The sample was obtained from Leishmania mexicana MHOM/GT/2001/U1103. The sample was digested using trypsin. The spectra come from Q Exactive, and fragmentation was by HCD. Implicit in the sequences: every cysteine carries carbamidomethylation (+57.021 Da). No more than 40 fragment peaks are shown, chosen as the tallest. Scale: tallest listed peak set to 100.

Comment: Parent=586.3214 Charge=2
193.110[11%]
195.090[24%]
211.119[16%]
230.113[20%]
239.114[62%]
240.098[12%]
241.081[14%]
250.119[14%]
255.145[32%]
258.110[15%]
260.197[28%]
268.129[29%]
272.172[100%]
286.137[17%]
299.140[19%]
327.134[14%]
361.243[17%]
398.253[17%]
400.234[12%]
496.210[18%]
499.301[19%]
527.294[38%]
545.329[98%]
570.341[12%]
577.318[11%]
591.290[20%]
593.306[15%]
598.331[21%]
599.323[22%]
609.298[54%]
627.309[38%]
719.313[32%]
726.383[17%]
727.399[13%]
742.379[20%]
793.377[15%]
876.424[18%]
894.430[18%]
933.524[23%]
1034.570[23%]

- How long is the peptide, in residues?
  Peptide length = 11 residues.

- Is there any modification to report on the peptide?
  None to report.

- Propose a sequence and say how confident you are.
  HTSSTLPSTLK
Conf.: 99%

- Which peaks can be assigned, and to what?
  211.119,a2+
239.114,b2+
260.197,y2+
268.129,int PST-H2O
286.137,int PST
361.243,y3+
496.210,b5-H2O+
545.329,y5+
577.318,prec-H2O++
609.298,b6-H2O+
627.309,b6+
793.377,b8-H2O+
894.430,b9-H2O+
933.524,y9+
1034.570,y10+

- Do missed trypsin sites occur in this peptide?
  None were missed.

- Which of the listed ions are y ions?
  y2, y3, y5, y9 and y10.

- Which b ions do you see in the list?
  b2 and b6.